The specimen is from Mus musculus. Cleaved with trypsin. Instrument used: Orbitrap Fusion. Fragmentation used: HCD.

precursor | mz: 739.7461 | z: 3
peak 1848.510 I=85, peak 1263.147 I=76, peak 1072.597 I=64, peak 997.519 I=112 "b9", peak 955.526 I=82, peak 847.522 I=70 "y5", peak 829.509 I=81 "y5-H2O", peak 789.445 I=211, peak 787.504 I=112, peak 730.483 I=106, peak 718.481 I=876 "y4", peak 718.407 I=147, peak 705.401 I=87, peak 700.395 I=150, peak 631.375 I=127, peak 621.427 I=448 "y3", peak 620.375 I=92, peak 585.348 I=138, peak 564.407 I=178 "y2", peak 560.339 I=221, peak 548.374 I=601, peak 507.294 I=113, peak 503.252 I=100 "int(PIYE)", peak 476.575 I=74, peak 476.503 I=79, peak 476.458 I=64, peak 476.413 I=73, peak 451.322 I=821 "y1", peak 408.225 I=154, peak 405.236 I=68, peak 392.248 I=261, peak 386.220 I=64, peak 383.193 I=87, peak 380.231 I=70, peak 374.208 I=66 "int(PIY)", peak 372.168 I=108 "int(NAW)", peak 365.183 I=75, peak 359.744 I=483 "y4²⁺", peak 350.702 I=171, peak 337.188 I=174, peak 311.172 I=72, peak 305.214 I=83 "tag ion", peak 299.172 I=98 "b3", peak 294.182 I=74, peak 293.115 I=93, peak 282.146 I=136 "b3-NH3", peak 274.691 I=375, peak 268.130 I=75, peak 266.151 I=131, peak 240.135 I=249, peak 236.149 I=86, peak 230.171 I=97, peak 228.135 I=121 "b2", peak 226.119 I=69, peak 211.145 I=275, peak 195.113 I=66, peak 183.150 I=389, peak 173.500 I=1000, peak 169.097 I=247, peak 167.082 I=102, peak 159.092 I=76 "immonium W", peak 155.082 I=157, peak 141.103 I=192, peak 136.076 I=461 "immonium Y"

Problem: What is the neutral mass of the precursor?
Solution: From (m/z − 1.00728) × 3 we get 2216.216 Da.

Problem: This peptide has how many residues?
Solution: Length: 17 residues.

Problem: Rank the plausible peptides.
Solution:
  INAWNSPTLPIYEPGLK(tmtpro) - 0.99

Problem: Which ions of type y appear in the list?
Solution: y1, y2, y3, y4 and y5.

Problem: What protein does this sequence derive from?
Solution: UDP-glucose 6-dehydrogenase (Ugdh, O70475), residues 42 to 58.

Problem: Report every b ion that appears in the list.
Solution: b2, b3 and b9.